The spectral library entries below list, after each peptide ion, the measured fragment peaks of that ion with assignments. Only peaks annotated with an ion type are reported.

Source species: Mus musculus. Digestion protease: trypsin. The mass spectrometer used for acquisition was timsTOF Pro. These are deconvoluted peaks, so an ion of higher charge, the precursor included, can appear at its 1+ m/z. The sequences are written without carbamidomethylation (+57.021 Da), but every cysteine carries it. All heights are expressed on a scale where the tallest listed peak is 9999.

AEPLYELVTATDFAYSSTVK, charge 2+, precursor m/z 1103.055
{298.136, 765} (b3+)
{374.204, 1131} (int(PLY))
{383.230, 748} (a4+)
{406.198, 743} (int(LYE))
{411.223, 927} (b4+)
{503.248, 1789} (int(EPLY))
{546.289, 469} (a5+)
{556.277, 714} (b5-H2O+)
{574.287, 1459} (b5+)
{616.333, 3049} (int(PLYEL))
{684.346, 485} (y6+)
{703.328, 2069} (b6+)
{755.391, 629} (y7+)
{798.402, 796} (b7-H2O+)
{816.420, 8534} (b7+)
{902.465, 1203} (y8+)
{915.479, 8847} (b8+)
{998.518, 807} (b9-H2O+)
{1016.532, 3474} (b9+)
{1017.500, 786} (y9+)
{1069.558, 688} (b10-H2O+)
{1087.559, 1817} (b10+)
{1118.538, 4174} (y10+)
{1290.624, 8144} (y12+)
{1502.800, 687} (y14+)
{2005.018, 9999} (y18+)
How sure: high

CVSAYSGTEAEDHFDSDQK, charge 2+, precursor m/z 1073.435
{242.091, 254} (b2-H2O+)
{258.142, 297} (y2-NH3+)
{260.101, 173} (b2+)
{477.229, 153} (y4+)
{553.243, 481} (a5+)
{581.239, 333} (b5+)
{592.249, 262} (y5+)
{668.269, 245} (b6+)
{722.287, 150} (y6-NH3+)
{731.281, 310} (y13-NH3++)
{739.322, 235} (y6+)
{876.395, 206} (y7+)
{935.364, 290} (y17-NH3++)
{955.374, 604} (b9+)
{991.409, 637} (y8+)
{1026.403, 209} (b10+)
{1120.443, 356} (y9+)
{1155.468, 251} (b11+)
{1270.486, 369} (b12+)
{1320.516, 163} (y11+)
{1565.636, 295} (y14+)
{2145.861, 9999} (precursor+)
How sure: high